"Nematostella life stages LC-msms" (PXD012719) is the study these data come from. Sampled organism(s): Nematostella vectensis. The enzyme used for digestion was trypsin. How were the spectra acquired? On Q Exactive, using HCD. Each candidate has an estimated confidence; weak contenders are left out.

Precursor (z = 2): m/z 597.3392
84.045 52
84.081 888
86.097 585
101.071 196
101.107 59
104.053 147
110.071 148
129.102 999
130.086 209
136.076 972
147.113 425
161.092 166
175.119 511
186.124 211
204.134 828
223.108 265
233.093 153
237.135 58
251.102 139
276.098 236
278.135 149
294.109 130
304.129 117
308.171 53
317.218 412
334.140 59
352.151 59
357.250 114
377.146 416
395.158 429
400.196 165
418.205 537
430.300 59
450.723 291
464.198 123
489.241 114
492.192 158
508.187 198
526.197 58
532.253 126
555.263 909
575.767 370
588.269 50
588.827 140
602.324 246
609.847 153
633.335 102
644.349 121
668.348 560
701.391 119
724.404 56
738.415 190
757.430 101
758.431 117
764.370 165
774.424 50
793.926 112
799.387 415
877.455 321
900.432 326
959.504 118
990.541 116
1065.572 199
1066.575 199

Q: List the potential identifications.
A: KGGVQYMILGK - confident, 99%

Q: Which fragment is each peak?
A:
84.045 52 Q-NH3 immonium
84.081 888 K-NH3 immonium
86.097 585 L/I immonium
101.071 196 Q immonium
101.107 59 a1
104.053 147 M immonium
110.071 148 ?
129.102 999 y1-H2O
130.086 209 y1-NH3
136.076 972 Y immonium
147.113 425 y1
161.092 166 ?
175.119 511 ?
186.124 211 b2
204.134 828 y2
223.108 265 ?
233.093 153 ?
237.135 58 ?
251.102 139 ?
276.098 236 ?
278.135 149 ?
294.109 130 ?
304.129 117 ?
308.171 53 b6-H2O++
317.218 412 y3
334.140 59 ?
352.151 59 ?
357.250 114 ?
377.146 416 ?
395.158 429 ?
400.196 165 ?
418.205 537 ?
430.300 59 y4
450.723 291 ?
464.198 123 ?
489.241 114 ?
492.192 158 ?
508.187 198 ?
526.197 58 ?
532.253 126 ?
555.263 909 ?
575.767 370 ?
588.269 50 ?
588.827 140 prec-NH3++
602.324 246 ?
609.847 153 ?
633.335 102 b6
644.349 121 ?
668.348 560 ?
701.391 119 ?
724.404 56 y6
738.415 190 ?
757.430 101 ?
758.431 117 ?
764.370 165 b7
774.424 50 ?
793.926 112 ?
799.387 415 ?
877.455 321 b8
900.432 326 ?
959.504 118 ?
990.541 116 b9
1065.572 199 y10
1066.575 199 y10 13C

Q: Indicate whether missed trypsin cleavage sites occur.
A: The sequence shows 1: after K1.